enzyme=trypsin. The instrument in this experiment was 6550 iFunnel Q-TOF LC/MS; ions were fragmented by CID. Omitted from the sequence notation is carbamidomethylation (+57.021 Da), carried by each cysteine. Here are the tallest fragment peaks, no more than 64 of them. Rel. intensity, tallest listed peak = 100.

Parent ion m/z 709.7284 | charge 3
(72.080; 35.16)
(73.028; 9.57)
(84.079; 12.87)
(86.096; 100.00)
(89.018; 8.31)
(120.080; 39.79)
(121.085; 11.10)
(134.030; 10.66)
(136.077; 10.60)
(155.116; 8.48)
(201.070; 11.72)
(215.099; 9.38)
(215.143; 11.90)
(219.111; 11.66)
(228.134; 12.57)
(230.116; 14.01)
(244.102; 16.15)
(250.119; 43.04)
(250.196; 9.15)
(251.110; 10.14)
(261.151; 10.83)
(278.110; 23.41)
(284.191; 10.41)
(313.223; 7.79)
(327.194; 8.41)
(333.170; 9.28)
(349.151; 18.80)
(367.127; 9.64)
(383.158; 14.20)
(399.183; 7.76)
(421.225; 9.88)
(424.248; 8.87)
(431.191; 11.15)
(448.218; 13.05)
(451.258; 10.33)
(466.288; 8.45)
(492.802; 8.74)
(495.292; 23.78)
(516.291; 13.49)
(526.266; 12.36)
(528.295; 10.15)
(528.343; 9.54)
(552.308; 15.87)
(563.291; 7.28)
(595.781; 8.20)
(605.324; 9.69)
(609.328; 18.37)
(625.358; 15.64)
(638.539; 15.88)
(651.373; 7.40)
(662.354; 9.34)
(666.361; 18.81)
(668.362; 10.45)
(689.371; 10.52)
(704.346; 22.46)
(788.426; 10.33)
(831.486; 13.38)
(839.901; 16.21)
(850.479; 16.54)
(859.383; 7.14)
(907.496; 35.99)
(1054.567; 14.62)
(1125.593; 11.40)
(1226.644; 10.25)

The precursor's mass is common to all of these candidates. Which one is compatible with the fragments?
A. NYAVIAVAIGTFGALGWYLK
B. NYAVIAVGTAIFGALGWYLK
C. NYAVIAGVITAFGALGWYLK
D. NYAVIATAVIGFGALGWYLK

C
Matched b and y ions per candidate: 8 for A, 9 for B, 12 for C and 8 for D.

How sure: 0.99
Peak identities: 609.328 is y4 | 666.361 is y5 | 850.479 is y7 | 907.496 is y8 | 1054.567 is y9 | 1125.593 is y10 | 1226.644 is y11 | 278.110 is b2 | 349.151 is b3 | 448.218 is b4 | 689.371 is b7 | 788.426 is b8 | 605.324 is y11-NH3++ | 831.486 is y16-H2O++ | 431.191 is b4-NH3 | 250.119 is a2 | 219.111 is int. AF | 228.134 is int. AGV | 72.080 is immonium V | 84.079 is immonium K-NH3 | 86.096 is immonium L/I | 120.080 is immonium F | 136.077 is immonium Y | 121.085 is immonium F iso1